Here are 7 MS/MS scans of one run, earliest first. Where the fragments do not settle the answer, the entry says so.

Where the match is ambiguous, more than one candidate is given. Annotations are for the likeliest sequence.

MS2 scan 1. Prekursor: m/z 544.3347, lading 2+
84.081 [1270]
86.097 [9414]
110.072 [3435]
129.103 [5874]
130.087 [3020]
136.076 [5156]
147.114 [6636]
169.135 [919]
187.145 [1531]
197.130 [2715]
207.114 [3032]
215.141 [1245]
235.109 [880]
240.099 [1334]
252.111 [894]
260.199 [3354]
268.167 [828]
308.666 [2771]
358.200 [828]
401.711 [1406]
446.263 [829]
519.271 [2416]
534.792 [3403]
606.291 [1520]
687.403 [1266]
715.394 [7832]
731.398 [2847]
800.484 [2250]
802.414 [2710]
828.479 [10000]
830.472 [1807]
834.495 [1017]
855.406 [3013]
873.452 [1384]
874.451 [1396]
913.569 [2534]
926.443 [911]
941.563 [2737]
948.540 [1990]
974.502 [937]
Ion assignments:
- 147.114: y1 +K
- 260.199: y2 +I
- 519.271: b4
- 308.666: b5^2+ +P
- 715.394: b6 +V
- 358.200: b6^2+
- 828.479: b7 +L
- 941.563: b8 +I
- 129.103: y1-H2O
- 130.087: y1-NH3
- 687.403: a6
- 800.484: a7
- 913.569: a8
- 169.135: int. PV-CO
- 197.130: int. PV
- 207.114: int. AY-CO
- 235.109: int. AY
- 84.081: imm. K-NH3
- 86.097: imm. L/I
- 136.076: imm. Y
Top hit: RQAYPVLIK
Estimated probability: 0.85

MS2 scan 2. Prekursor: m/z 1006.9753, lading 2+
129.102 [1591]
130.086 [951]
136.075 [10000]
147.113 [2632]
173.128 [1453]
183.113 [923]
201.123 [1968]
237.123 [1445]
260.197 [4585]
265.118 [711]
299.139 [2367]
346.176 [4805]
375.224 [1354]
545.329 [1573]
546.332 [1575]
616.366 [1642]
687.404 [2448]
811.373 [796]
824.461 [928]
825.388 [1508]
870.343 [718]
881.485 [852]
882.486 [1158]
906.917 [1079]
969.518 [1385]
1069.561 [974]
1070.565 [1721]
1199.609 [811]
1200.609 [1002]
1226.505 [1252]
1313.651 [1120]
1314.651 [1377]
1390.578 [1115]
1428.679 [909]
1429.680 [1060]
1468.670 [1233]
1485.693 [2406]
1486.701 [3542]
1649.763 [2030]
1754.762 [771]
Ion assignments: no assignments
Top hit: no reliable match
Seems to contain ions of: VTYYGDNETSGHAAGLDLK, charge 2, m/z 1005.97; its peaks: y1 147.113, b2 201.123, y2 260.197, y3 375.224, y5 545.329, y6 616.366, y7 687.404, y8 824.461, y9 881.485, y11 1069.561

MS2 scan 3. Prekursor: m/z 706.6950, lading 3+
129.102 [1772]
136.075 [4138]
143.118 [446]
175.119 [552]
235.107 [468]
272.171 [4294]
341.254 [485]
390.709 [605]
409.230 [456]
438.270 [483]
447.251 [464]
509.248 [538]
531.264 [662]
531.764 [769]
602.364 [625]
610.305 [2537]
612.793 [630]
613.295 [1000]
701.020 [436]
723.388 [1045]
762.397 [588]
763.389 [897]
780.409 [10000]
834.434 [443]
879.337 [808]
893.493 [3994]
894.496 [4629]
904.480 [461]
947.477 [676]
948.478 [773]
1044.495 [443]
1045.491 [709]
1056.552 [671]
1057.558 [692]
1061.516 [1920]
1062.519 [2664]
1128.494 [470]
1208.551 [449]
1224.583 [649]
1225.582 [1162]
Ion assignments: no assignments
Top hit: unassigned

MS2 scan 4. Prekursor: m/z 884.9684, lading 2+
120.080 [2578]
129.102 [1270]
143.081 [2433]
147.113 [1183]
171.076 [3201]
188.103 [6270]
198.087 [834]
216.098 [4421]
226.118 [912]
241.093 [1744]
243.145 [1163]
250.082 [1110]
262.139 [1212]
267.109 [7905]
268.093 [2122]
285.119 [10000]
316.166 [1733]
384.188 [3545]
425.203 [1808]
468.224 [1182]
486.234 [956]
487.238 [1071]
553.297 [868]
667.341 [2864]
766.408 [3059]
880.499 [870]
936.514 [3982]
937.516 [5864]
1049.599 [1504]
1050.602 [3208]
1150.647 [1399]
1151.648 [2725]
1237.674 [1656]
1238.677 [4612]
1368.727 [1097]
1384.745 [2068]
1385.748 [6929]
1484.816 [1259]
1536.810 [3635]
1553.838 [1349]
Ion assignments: no assignments
Top hit: none found

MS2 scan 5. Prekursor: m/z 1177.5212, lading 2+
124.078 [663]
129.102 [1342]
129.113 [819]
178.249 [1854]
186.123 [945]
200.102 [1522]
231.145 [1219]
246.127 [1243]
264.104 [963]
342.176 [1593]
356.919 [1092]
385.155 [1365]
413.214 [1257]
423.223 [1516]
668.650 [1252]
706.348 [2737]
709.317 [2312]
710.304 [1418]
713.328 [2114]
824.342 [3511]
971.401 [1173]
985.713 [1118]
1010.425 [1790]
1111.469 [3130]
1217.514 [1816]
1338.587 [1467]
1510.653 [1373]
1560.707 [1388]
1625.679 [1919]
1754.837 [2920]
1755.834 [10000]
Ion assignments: no assignments
Top hit: unidentified

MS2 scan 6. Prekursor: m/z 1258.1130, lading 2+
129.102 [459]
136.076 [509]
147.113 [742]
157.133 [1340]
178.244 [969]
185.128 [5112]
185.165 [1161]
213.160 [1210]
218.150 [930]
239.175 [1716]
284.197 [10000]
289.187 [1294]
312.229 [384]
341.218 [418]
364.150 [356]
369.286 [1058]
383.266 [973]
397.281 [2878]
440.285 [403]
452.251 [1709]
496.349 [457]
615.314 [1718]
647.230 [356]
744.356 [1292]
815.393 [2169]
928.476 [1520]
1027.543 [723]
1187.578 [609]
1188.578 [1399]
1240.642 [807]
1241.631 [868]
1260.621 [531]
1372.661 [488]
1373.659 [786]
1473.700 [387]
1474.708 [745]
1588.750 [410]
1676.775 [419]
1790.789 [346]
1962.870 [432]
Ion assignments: no assignments
Top hit: no reliable match
Seems to contain ions of: ALVIVGGDDSNTNAC(+57.02)VLAEYYAAK, charge 2, m/z 1257.61; its peaks: y1 147.113, b2 185.128, y2 218.150, b3 284.197, y3 289.187, b4 397.281, y4 452.251, b5 496.349, y5 615.314, y6 744.356, y7 815.393, y8 928.476, y9 1027.543, y10 1187.578, y12 1372.661, y13 1473.700

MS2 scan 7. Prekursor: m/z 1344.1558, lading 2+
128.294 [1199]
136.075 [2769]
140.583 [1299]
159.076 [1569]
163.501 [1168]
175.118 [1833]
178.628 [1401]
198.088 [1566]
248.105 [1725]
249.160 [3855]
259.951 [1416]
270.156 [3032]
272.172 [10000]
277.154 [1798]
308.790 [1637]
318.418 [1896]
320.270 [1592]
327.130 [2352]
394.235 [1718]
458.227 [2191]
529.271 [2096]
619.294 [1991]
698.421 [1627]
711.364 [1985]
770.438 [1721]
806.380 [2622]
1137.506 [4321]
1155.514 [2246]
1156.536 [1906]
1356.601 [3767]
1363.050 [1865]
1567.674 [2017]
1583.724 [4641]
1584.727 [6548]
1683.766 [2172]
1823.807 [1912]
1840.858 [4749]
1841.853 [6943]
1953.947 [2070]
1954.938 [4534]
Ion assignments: no assignments
Top hit: no reliable match

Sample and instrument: Sample species: Prevotella intermedia ATCC 25611 = DSM 20706. Recorded for this sample: strain: ATCC 25611. The proteins were cleaved with trypsin. The measurements were made on Orbitrap Fusion Lumos.